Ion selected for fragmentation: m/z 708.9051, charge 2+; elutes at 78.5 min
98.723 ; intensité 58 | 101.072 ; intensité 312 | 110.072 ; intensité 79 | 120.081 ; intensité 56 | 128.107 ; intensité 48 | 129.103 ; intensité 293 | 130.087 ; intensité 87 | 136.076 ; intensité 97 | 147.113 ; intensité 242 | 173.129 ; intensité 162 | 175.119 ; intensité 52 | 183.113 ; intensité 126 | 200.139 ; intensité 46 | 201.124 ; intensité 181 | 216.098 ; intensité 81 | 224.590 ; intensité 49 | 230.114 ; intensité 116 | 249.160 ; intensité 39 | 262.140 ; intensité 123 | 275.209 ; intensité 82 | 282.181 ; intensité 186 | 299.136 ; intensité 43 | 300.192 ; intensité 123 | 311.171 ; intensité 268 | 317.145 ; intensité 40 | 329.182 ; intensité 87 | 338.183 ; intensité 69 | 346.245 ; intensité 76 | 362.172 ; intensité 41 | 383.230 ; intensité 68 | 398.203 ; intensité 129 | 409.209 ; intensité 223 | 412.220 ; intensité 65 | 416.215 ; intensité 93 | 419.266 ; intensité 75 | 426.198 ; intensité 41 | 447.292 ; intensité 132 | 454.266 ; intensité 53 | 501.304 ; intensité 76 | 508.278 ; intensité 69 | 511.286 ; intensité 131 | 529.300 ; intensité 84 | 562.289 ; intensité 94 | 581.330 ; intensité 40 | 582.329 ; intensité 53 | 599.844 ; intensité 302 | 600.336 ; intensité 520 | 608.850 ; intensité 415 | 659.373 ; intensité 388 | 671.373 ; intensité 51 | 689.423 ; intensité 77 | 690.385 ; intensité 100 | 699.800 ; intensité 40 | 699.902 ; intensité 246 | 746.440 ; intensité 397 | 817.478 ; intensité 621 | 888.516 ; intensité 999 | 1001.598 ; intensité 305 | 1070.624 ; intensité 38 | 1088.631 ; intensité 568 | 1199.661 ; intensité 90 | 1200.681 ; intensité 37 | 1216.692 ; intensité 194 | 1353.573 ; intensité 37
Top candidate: VTQSLAAGLETAKK
Reliability: near certain, 99%
PTMs: none
Chemical formula: C61H109N17O21
Calculated mass: 1415.7984 Da
Mass error: -1.9 ppm
Backbone bonds with an ion: 12 of 13
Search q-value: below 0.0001
Source protein: Nuclear pore complex protein Nup88 (mbo, Q9GYU8)
Location: 631-644
Measured neutral mass: 1415.796 Da
Residues the ladder does not order: L9-E10
What each peak is: 147.11 [y1] | 275.21 [y2] | 346.25 [y3] | 447.29 [y4] | 689.42 [y6] | 746.44 [y7] | 817.48 [y8] | 888.52 [y9] | 1001.60 [y10] | 501.30 [y10++] | 1088.63 [y11] | 1216.69 [y12] | 608.85 [y12++] | 659.37 [y13++] | 201.12 [b2] | 329.18 [b3] | 416.22 [b4] | 529.30 [b5] | 600.34 [b6] | 671.37 [b7] | 129.10 [y1-H2O] | 130.09 [y1-NH3] | 1070.62 [y11-H2O] | 1199.66 [y12-NH3] | 599.84 [y12-H2O++] | 183.11 [b2-H2O] | 311.17 [b3-H2O] | 398.20 [b4-H2O] | 511.29 [b5-H2O] | 582.33 [b6-H2O] | 173.13 [a2] | 699.90 [precursor-H2O++] | 200.14 [internal AK] | 216.10 [internal QS] | 230.11 [internal TQ] | 299.14 [internal TQS-H2O] | 317.15 [internal TQS] | 101.07 [immonium Q]

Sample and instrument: The sample comes from Drosophila melanogaster. Protease: trypsin. Spectra were recorded on Q Exactive Plus using HCD fragmentation.